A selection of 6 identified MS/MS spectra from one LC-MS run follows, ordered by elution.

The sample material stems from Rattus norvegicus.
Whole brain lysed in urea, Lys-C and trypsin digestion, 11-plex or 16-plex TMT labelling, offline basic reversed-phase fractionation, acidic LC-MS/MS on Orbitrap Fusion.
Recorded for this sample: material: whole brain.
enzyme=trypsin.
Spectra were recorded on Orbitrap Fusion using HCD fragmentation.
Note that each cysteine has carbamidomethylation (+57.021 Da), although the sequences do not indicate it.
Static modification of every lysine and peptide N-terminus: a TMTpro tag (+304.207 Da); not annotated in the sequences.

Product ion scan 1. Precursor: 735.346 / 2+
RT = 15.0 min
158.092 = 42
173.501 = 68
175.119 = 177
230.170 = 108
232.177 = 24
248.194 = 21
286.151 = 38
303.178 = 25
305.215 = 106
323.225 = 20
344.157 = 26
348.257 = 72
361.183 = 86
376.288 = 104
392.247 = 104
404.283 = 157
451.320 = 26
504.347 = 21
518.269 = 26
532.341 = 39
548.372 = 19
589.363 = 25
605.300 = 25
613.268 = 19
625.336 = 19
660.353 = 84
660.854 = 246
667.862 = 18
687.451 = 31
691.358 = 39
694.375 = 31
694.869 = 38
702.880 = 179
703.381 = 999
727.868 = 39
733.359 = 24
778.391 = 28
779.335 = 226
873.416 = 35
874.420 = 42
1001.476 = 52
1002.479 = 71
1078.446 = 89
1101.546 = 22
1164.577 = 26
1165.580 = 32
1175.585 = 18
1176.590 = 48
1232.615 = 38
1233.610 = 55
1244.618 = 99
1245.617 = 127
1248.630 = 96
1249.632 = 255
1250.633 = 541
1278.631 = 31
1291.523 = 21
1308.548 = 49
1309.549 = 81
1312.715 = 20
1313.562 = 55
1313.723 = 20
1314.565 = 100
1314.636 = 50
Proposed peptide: SPSDSMAEGER - very strong
Identified fragments:
158.092 = 42 <y1-NH3+>
173.501 = 68 <n/a>
175.119 = 177 <y1+>
230.170 = 108 <n/a>
232.177 = 24 <n/a>
248.194 = 21 <n/a>
286.151 = 38 <y2-H2O+>
303.178 = 25 <n/a>
305.215 = 106 <tag ion>
323.225 = 20 <n/a>
344.157 = 26 <y3-NH3+>
348.257 = 72 <n/a>
361.183 = 86 <y3+>
376.288 = 104 <n/a>
392.247 = 104 <b1+>
404.283 = 157 <n/a>
451.320 = 26 <n/a>
504.347 = 21 <n/a>
518.269 = 26 <n/a>
532.341 = 39 <n/a>
548.372 = 19 <n/a>
589.363 = 25 <n/a>
605.300 = 25 <n/a>
613.268 = 19 <n/a>
625.336 = 19 <n/a>
660.353 = 84 <n/a>
660.854 = 246 <n/a>
667.862 = 18 <n/a>
687.451 = 31 <n/a>
691.358 = 39 <b4+>
694.375 = 31 <n/a>
694.869 = 38 <n/a>
702.880 = 179 <n/a>
703.381 = 999 <n/a>
727.868 = 39 <n/a>
733.359 = 24 <n/a>
778.391 = 28 <b5+>
779.335 = 226 <y7+>
873.416 = 35 <n/a>
874.420 = 42 <n/a>
1001.476 = 52 <n/a>
1002.479 = 71 <n/a>
1078.446 = 89 <y10+>
1101.546 = 22 <n/a>
1164.577 = 26 <n/a>
1165.580 = 32 <n/a>
1175.585 = 18 <n/a>
1176.590 = 48 <n/a>
1232.615 = 38 <n/a>
1233.610 = 55 <n/a>
1244.618 = 99 <n/a>
1245.617 = 127 <n/a>
1248.630 = 96 <n/a>
1249.632 = 255 <n/a>
1250.633 = 541 <n/a>
1278.631 = 31 <n/a>
1291.523 = 21 <n/a>
1308.548 = 49 <n/a>
1309.549 = 81 <n/a>
1312.715 = 20 <n/a>
1313.562 = 55 <n/a>
1313.723 = 20 <n/a>
1314.565 = 100 <n/a>
1314.636 = 50 <n/a>

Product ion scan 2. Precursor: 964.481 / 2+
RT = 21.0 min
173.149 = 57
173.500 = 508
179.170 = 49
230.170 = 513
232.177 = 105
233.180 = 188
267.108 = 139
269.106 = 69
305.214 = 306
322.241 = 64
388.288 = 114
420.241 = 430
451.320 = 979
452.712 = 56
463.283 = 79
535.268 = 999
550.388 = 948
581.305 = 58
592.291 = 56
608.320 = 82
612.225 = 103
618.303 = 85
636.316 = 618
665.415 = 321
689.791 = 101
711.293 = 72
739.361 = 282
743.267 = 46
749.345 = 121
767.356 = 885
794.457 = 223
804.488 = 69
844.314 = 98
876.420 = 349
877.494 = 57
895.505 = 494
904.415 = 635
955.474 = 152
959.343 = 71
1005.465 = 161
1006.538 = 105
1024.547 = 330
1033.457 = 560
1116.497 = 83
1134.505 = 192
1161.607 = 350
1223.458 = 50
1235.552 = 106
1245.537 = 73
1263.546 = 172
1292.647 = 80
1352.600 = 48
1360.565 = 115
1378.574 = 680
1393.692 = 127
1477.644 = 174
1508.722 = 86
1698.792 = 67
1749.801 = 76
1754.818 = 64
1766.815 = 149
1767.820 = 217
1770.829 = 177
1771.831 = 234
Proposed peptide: DDTMHETEDVK - very strong
Identified fragments:
173.149 = 57 <n/a>
173.500 = 508 <n/a>
179.170 = 49 <n/a>
230.170 = 513 <n/a>
232.177 = 105 <n/a>
233.180 = 188 <n/a>
267.108 = 139 <int(HE)>
269.106 = 69 <int(MH)>
305.214 = 306 <tag ion>
322.241 = 64 <n/a>
388.288 = 114 <n/a>
420.241 = 430 <b1+>
451.320 = 979 <y1+>
452.712 = 56 <b5++>
463.283 = 79 <n/a>
535.268 = 999 <b2+>
550.388 = 948 <y2+>
581.305 = 58 <y7++>
592.291 = 56 <n/a>
608.320 = 82 <a3+>
612.225 = 103 <n/a>
618.303 = 85 <b3-H2O+>
636.316 = 618 <b3+>
665.415 = 321 <y3+>
689.791 = 101 <b9++>
711.293 = 72 <n/a>
739.361 = 282 <a4+>
743.267 = 46 <n/a>
749.345 = 121 <b4-H2O+>
767.356 = 885 <b4+>
794.457 = 223 <y4+>
804.488 = 69 <n/a>
844.314 = 98 <n/a>
876.420 = 349 <a5+>
877.494 = 57 <y5-H2O+>
895.505 = 494 <y5+>
904.415 = 635 <b5+>
955.474 = 152 <precursor-H2O++>
959.343 = 71 <n/a>
1005.465 = 161 <a6+>
1006.538 = 105 <y6-H2O+>
1024.547 = 330 <y6+>
1033.457 = 560 <b6+>
1116.497 = 83 <b7-H2O+>
1134.505 = 192 <b7+>
1161.607 = 350 <y7+>
1223.458 = 50 <n/a>
1235.552 = 106 <a8+>
1245.537 = 73 <b8-H2O+>
1263.546 = 172 <b8+>
1292.647 = 80 <y8+>
1352.600 = 48 <n/a>
1360.565 = 115 <b9-H2O+>
1378.574 = 680 <b9+>
1393.692 = 127 <y9+>
1477.644 = 174 <b10+>
1508.722 = 86 <y10+>
1698.792 = 67 <n/a>
1749.801 = 76 <n/a>
1754.818 = 64 <n/a>
1766.815 = 149 <n/a>
1767.820 = 217 <n/a>
1770.829 = 177 <n/a>
1771.831 = 234 <n/a>

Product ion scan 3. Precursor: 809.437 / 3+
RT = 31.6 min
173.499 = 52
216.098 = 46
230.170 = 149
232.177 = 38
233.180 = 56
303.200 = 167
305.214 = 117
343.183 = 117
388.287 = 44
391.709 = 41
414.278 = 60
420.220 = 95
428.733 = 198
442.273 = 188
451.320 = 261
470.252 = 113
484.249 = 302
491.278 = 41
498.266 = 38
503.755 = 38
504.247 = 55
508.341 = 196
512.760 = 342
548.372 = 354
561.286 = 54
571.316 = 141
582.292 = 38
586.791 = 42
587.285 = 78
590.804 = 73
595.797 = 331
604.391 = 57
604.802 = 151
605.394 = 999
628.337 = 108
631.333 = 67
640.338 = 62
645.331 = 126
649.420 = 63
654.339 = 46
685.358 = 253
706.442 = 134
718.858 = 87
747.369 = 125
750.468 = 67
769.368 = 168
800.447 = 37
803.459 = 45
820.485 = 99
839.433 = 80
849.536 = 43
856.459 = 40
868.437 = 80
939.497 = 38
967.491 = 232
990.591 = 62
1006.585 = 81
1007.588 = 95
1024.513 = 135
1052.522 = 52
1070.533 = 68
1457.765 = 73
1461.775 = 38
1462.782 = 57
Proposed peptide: HEGGPGQGPSVEGLNTPGK - very strong
Identified fragments:
173.499 = 52 <n/a>
216.098 = 46 <int(NT)>
230.170 = 149 <n/a>
232.177 = 38 <n/a>
233.180 = 56 <n/a>
303.200 = 167 <y3++>
305.214 = 117 <tag ion>
343.183 = 117 <b4++>
388.287 = 44 <n/a>
391.709 = 41 <b5++>
414.278 = 60 <a1+>
420.220 = 95 <b6++>
428.733 = 198 <n/a>
442.273 = 188 <b1+>
451.320 = 261 <y1+>
470.252 = 113 <n/a>
484.249 = 302 <b7++>
491.278 = 41 <n/a>
498.266 = 38 <n/a>
503.755 = 38 <b8-H2O++>
504.247 = 55 <b8-NH3++>
508.341 = 196 <y2+>
512.760 = 342 <b8++>
548.372 = 354 <n/a>
561.286 = 54 <b9++>
571.316 = 141 <b2+>
582.292 = 38 <n/a>
586.791 = 42 <n/a>
587.285 = 78 <n/a>
590.804 = 73 <n/a>
595.797 = 331 <b10-H2O++>
604.391 = 57 <n/a>
604.802 = 151 <b10++>
605.394 = 999 <y3+>
628.337 = 108 <b3+>
631.333 = 67 <n/a>
640.338 = 62 <n/a>
645.331 = 126 <b11-H2O++>
649.420 = 63 <n/a>
654.339 = 46 <b11++>
685.358 = 253 <b4+>
706.442 = 134 <y4+>
718.858 = 87 <b12++>
747.369 = 125 <b13++>
750.468 = 67 <n/a>
769.368 = 168 <n/a>
800.447 = 37 <n/a>
803.459 = 45 <y5-NH3+>
820.485 = 99 <y5+>
839.433 = 80 <b6+>
849.536 = 43 <n/a>
856.459 = 40 <n/a>
868.437 = 80 <n/a>
939.497 = 38 <a7+>
967.491 = 232 <b7+>
990.591 = 62 <y7+>
1006.585 = 81 <n/a>
1007.588 = 95 <n/a>
1024.513 = 135 <b8+>
1052.522 = 52 <n/a>
1070.533 = 68 <n/a>
1457.765 = 73 <n/a>
1461.775 = 38 <n/a>
1462.782 = 57 <n/a>

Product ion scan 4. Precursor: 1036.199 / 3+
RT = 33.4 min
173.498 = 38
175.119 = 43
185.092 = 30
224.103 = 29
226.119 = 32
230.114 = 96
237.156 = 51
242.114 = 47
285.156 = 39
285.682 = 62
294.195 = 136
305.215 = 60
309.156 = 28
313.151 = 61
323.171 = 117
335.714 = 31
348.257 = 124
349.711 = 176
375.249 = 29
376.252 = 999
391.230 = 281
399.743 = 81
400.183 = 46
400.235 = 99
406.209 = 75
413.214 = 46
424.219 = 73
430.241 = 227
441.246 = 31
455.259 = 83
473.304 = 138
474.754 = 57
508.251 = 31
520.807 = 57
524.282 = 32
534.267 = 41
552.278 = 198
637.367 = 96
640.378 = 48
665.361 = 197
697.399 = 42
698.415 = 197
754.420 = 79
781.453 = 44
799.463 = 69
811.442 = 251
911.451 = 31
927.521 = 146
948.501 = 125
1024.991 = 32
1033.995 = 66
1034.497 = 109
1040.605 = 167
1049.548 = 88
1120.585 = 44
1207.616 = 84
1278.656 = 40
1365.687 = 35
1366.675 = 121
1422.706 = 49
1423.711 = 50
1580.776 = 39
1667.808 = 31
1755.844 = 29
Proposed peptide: APPQTQLPSGASSGTGSASATHGGGPLPGTR - very strong
Identified fragments:
173.498 = 38 <n/a>
175.119 = 43 <y1+>
185.092 = 30 <int(PS)>
224.103 = 29 <int(PSG-H2O)>
226.119 = 32 <int(PQ)>
230.114 = 96 <int(QT)>
237.156 = 51 <n/a>
242.114 = 47 <int(PSG)>
285.156 = 39 <n/a>
285.682 = 62 <n/a>
294.195 = 136 <n/a>
305.215 = 60 <tag ion>
309.156 = 28 <n/a>
313.151 = 61 <int(PSGA)>
323.171 = 117 <int(PPQ)>
335.714 = 31 <n/a>
348.257 = 124 <a1+>
349.711 = 176 <n/a>
375.249 = 29 <n/a>
376.252 = 999 <b1+>
391.230 = 281 <n/a>
399.743 = 81 <n/a>
400.183 = 46 <int(PSGAS)>
400.235 = 99 <n/a>
406.209 = 75 <n/a>
413.214 = 46 <y4-NH3+>
424.219 = 73 <int(PPQT)>
430.241 = 227 <y4+>
441.246 = 31 <n/a>
455.259 = 83 <n/a>
473.304 = 138 <b2+>
474.754 = 57 <y10++>
508.251 = 31 <n/a>
520.807 = 57 <n/a>
524.282 = 32 <n/a>
534.267 = 41 <n/a>
552.278 = 198 <y12-NH3++>
637.367 = 96 <n/a>
640.378 = 48 <y6+>
665.361 = 197 <int(PPQTQL)>
697.399 = 42 <y7+>
698.415 = 197 <b4+>
754.420 = 79 <y8+>
781.453 = 44 <b5-H2O+>
799.463 = 69 <b5+>
811.442 = 251 <y9+>
911.451 = 31 <n/a>
927.521 = 146 <b6+>
948.501 = 125 <y10+>
1024.991 = 32 <y24-H2O++>
1033.995 = 66 <y24++>
1034.497 = 109 <y24++ 13C>
1040.605 = 167 <b7+>
1049.548 = 88 <y11+>
1120.585 = 44 <y12+>
1207.616 = 84 <y13+>
1278.656 = 40 <y14+>
1365.687 = 35 <y15+>
1366.675 = 121 <n/a>
1422.706 = 49 <y16+>
1423.711 = 50 <y16+ 13C>
1580.776 = 39 <y18+>
1667.808 = 31 <y19+>
1755.844 = 29 <n/a>

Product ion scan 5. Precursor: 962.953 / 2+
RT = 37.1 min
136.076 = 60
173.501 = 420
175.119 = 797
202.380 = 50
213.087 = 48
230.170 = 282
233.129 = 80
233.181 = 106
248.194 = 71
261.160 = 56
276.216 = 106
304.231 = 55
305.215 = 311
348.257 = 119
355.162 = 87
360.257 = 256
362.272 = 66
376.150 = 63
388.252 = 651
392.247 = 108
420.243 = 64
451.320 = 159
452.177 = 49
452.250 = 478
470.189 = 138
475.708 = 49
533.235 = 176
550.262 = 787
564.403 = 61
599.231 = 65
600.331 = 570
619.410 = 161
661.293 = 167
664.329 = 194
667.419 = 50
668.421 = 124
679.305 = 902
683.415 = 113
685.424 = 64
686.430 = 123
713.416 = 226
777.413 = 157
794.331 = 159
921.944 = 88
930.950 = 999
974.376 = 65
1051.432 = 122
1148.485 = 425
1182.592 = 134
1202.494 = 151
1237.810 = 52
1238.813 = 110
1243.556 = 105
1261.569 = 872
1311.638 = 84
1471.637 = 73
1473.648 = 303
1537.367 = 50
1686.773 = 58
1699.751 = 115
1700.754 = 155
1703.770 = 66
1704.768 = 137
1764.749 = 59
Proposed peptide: M[+15.9949]PDLPGAEDEPYDR - very strong
Identified fragments:
136.076 = 60 <immonium Y>
173.501 = 420 <n/a>
175.119 = 797 <y1+>
202.380 = 50 <n/a>
213.087 = 48 <int(PD)>
230.170 = 282 <n/a>
233.129 = 80 <n/a>
233.181 = 106 <n/a>
248.194 = 71 <n/a>
261.160 = 56 <n/a>
276.216 = 106 <n/a>
304.231 = 55 <n/a>
305.215 = 311 <tag ion>
348.257 = 119 <n/a>
355.162 = 87 <int(PGAE)>
360.257 = 256 <n/a>
362.272 = 66 <n/a>
376.150 = 63 <int(PYD)>
388.252 = 651 <n/a>
392.247 = 108 <n/a>
420.243 = 64 <n/a>
451.320 = 159 <n/a>
452.177 = 49 <n/a>
452.250 = 478 <b1+>
470.189 = 138 <int(PGAED)>
475.708 = 49 <n/a>
533.235 = 176 <y4-NH3+>
550.262 = 787 <y4+>
564.403 = 61 <n/a>
599.231 = 65 <int(PGAEDE)>
600.331 = 570 <b3-CH4SO+>
619.410 = 161 <n/a>
661.293 = 167 <y5-H2O+>
664.329 = 194 <b3+>
667.419 = 50 <n/a>
668.421 = 124 <n/a>
679.305 = 902 <y5+>
683.415 = 113 <n/a>
685.424 = 64 <n/a>
686.430 = 123 <n/a>
713.416 = 226 <b4-CH4SO+>
777.413 = 157 <b4+>
794.331 = 159 <y6+>
921.944 = 88 <n/a>
930.950 = 999 <precursor-CH4SO++>
974.376 = 65 <n/a>
1051.432 = 122 <y9+>
1148.485 = 425 <y10+>
1182.592 = 134 <b9-CH4SO+>
1202.494 = 151 <n/a>
1237.810 = 52 <n/a>
1238.813 = 110 <n/a>
1243.556 = 105 <y11-H2O+>
1261.569 = 872 <y11+>
1311.638 = 84 <b10-CH4SO+>
1471.637 = 73 <n/a>
1473.648 = 303 <y13+>
1537.367 = 50 <n/a>
1686.773 = 58 <b13-CH4SO+>
1699.751 = 115 <n/a>
1700.754 = 155 <n/a>
1703.770 = 66 <n/a>
1704.768 = 137 <n/a>
1764.749 = 59 <n/a>

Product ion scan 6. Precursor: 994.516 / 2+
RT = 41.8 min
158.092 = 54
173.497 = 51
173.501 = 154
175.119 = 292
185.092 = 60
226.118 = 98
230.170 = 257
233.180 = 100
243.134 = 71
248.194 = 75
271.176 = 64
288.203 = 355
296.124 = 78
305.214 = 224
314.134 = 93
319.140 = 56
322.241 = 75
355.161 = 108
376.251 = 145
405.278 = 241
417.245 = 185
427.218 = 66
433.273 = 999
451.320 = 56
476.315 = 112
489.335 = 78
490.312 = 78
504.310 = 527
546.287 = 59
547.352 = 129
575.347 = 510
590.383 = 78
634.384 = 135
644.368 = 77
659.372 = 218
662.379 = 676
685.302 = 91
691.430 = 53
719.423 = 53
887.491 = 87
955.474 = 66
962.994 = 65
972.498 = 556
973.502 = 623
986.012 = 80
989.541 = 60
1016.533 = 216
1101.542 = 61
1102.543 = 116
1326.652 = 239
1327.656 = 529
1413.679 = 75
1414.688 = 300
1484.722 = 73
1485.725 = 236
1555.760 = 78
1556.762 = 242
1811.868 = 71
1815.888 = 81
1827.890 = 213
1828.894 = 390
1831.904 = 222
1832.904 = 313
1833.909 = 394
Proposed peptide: QAASPQEPSELEELR - very strong
Identified fragments:
158.092 = 54 <y1-NH3+>
173.497 = 51 <n/a>
173.501 = 154 <n/a>
175.119 = 292 <y1+>
185.092 = 60 <int(SP)>
226.118 = 98 <int(PQ)>
230.170 = 257 <n/a>
233.180 = 100 <n/a>
243.134 = 71 <int(EL)>
248.194 = 75 <n/a>
271.176 = 64 <y2-NH3+>
288.203 = 355 <y2+>
296.124 = 78 <int(EPS-H2O)>
305.214 = 224 <tag ion>
314.134 = 93 <int(EPS)>
319.140 = 56 <n/a>
322.241 = 75 <n/a>
355.161 = 108 <int(PQE)>
376.251 = 145 <n/a>
405.278 = 241 <a1+>
417.245 = 185 <y3+>
427.218 = 66 <int(PSEL)>
433.273 = 999 <b1+>
451.320 = 56 <n/a>
476.315 = 112 <a2+>
489.335 = 78 <n/a>
490.312 = 78 <n/a>
504.310 = 527 <b2+>
546.287 = 59 <y4+>
547.352 = 129 <a3+>
575.347 = 510 <b3+>
590.383 = 78 <n/a>
634.384 = 135 <a4+>
644.368 = 77 <b4-H2O+>
659.372 = 218 <y5+>
662.379 = 676 <b4+>
685.302 = 91 <int(PSELEE)>
691.430 = 53 <n/a>
719.423 = 53 <n/a>
887.491 = 87 <b6+>
955.474 = 66 <y8-NH3+>
962.994 = 65 <n/a>
972.498 = 556 <y8+>
973.502 = 623 <y8+ 13C>
986.012 = 80 <n/a>
989.541 = 60 <n/a>
1016.533 = 216 <b7+>
1101.542 = 61 <y9+>
1102.543 = 116 <n/a>
1326.652 = 239 <y11+>
1327.656 = 529 <n/a>
1413.679 = 75 <y12+>
1414.688 = 300 <n/a>
1484.722 = 73 <y13+>
1485.725 = 236 <n/a>
1555.760 = 78 <y14+>
1556.762 = 242 <n/a>
1811.868 = 71 <n/a>
1815.888 = 81 <n/a>
1827.890 = 213 <n/a>
1828.894 = 390 <n/a>
1831.904 = 222 <n/a>
1832.904 = 313 <n/a>
1833.909 = 394 <n/a>